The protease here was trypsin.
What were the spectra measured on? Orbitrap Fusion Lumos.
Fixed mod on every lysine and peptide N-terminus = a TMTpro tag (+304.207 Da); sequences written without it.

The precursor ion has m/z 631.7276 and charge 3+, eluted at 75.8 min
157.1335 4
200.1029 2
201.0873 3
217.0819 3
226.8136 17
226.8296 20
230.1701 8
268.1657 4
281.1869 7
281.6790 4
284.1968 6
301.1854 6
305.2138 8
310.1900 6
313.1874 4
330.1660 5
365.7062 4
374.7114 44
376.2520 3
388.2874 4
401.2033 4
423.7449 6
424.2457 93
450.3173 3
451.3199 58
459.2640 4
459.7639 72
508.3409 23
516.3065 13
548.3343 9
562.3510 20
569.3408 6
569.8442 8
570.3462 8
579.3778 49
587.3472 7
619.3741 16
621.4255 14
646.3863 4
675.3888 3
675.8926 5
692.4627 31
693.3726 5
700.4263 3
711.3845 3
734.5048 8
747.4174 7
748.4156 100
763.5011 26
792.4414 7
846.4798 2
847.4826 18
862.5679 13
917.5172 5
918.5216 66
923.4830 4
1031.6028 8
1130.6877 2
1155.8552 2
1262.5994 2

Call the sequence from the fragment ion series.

The 3+ precursor ion, m/z 631.7276, has neutral mass 1892.161 Da.

Series: y; read from: C-terminus; start: water plus a proton (19.018):
y1 451.3199: +432.3021 = K(+304.21)
y2 579.3778: +128.0579 = Q
y3 692.4627: +113.0849 = L/I
y4 763.5011: +71.0384 = A
y5 862.5679: +99.0668 = V
Difference between MH+ and the last y ion: 1030.60 = an unassigned stretch

Starting from a proton (1.007), the b series reads from the N-terminus:
b1 376.2520: +375.2447 = A with the terminal +304.21
b3 548.3343: +172.0823 = perhaps A + T (order unknown)
b4 619.3741: +71.0398 = A
b5 748.4156: +129.0415 = E
b6 847.4826: +99.0670 = V
b7 918.5216: +71.0390 = A
b8 1031.6028: +113.0812 = L/I

Sequence with mass gaps: A<172.0823>AEVALVALQK. L = Leu or Ile.

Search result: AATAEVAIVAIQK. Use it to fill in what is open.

AT accounts for the 172.0823 gap (calc. 172.085).
Total: 1892.159 Da calculated, 1892.161 Da from the precursor.

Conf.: confident
Fragment matches:
int AE 201.0873
y2-NH3++ 281.6790
int VAI 284.1968
intact tag 305.2138
int AIQ 313.1874
b1 376.2520
int TAEV 401.2033
y1 451.3199
b3 548.3343
y2-NH3 562.3510
y2 579.3778
b4 619.3741
y3 692.4627
b5 748.4156
y4 763.5011
b6 847.4826
y5 862.5679
b7 918.5216
b8 1031.6028